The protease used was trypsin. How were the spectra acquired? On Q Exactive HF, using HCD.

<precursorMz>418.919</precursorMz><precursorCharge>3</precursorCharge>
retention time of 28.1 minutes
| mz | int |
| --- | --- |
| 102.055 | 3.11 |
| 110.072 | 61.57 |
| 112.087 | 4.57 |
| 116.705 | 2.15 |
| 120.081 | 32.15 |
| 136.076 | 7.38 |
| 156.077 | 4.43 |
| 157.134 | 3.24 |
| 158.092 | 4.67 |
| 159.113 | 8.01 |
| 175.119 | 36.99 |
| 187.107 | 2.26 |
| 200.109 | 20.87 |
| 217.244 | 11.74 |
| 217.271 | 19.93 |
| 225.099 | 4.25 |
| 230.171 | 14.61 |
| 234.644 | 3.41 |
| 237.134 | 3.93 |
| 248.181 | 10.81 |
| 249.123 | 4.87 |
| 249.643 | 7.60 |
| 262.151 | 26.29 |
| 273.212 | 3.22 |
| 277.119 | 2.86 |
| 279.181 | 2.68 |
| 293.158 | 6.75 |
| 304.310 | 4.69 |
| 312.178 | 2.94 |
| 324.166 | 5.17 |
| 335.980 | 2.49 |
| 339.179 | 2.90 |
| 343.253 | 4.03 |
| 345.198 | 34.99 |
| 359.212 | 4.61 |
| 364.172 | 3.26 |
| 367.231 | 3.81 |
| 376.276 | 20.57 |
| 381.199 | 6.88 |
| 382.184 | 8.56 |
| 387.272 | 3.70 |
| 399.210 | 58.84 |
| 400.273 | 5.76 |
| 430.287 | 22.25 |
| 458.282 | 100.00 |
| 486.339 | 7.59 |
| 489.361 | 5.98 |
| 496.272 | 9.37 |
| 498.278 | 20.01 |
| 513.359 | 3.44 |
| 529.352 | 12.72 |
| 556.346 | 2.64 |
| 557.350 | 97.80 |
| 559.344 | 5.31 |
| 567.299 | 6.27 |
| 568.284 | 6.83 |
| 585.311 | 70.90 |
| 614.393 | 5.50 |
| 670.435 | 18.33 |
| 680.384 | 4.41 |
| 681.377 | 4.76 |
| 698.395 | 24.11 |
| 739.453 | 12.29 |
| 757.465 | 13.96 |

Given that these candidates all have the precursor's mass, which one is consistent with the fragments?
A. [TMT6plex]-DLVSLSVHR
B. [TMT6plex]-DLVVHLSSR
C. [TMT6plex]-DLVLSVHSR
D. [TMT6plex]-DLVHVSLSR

Answer: C
b and y ions matched: 9 for A, 6 for B, 14 for C and 6 for D.

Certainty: 99%
Annotation: 175.119 is y1+, 262.151 is y2+, 399.210 is y3+, 200.109 is y3++, 498.278 is y4+, 249.643 is y4++, 585.311 is y5+, 293.158 is y5++, 698.395 is y6+, 345.198 is b1+, 458.282 is b2+, 557.350 is b3+, 670.435 is b4+, 757.465 is b5+, 158.092 is y1-NH3+, 381.199 is y3-H2O+, 382.184 is y3-NH3+, 567.299 is y5-H2O+, 568.284 is y5-NH3+, 680.384 is y6-H2O+, 739.453 is b5-H2O+, 430.287 is a2+, 529.352 is a3+, 159.113 is int SV-CO, 187.107 is int SV, 225.099 is int HS, 237.134 is int VH, 324.166 is int SVH, 110.072 is immonium H, 112.087 is immonium R-NH3, 230.171 is whole tag